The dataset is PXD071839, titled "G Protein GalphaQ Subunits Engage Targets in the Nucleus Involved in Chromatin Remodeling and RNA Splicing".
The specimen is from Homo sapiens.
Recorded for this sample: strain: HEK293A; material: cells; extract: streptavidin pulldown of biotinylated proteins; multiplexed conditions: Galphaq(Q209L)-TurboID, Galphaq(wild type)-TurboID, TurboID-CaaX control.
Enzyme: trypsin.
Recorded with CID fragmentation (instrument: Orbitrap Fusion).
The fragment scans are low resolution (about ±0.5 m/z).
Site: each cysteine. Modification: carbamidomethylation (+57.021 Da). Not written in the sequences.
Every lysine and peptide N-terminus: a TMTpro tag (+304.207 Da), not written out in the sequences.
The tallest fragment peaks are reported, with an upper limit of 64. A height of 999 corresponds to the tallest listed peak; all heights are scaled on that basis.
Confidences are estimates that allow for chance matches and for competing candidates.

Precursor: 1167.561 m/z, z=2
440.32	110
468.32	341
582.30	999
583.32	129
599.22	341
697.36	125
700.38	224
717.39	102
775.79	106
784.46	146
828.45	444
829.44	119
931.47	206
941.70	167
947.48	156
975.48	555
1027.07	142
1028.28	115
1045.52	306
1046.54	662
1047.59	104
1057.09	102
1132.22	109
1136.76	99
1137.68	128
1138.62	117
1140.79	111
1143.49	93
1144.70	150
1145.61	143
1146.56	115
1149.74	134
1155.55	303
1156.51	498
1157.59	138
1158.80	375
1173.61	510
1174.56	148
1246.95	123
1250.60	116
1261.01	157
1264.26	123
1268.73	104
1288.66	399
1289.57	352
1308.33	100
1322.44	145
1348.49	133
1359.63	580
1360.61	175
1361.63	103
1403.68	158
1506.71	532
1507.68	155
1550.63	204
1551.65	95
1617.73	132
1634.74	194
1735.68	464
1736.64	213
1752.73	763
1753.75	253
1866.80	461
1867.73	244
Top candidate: YMTQFADQNFSDFLFR, 0.99
Formula: C102[13C]7H153N23[15N]2O30S; Theoretical neutral mass: 2333.1111 Da; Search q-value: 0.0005; From protein: Nuclear pore complex protein Nup133 (NUP133, Q8WUM0); Residues: 888-903
Peak assignments: 440.32: a1, 468.32: b1, 582.30: y4, 583.32: y4 13C, 599.22: b2, 697.36: y5, 700.38: b3, 784.46: y6, 828.45: b4, 829.44: b4 13C, 931.47: y7, 947.48: a5, 975.48: b5, 1045.52: y8, 1046.54: b6, 1047.59: b6 13C, 1143.49: b7-18, 1156.51: y9-17, 1157.59: y9-17 13C, 1158.80: precursor-18(2+), 1173.61: y9, 1174.56: y9 13C, 1288.66: y10, 1359.63: y11, 1360.61: y11 13C, 1403.68: b9, 1506.71: y12, 1507.68: y12 13C, 1550.63: b10, 1551.65: b10 13C, 1617.73: y13-17, 1634.74: y13, 1735.68: y14, 1736.64: y14 13C, 1752.73: b12, 1753.75: b12 13C, 1866.80: y15, 1867.73: y15 13C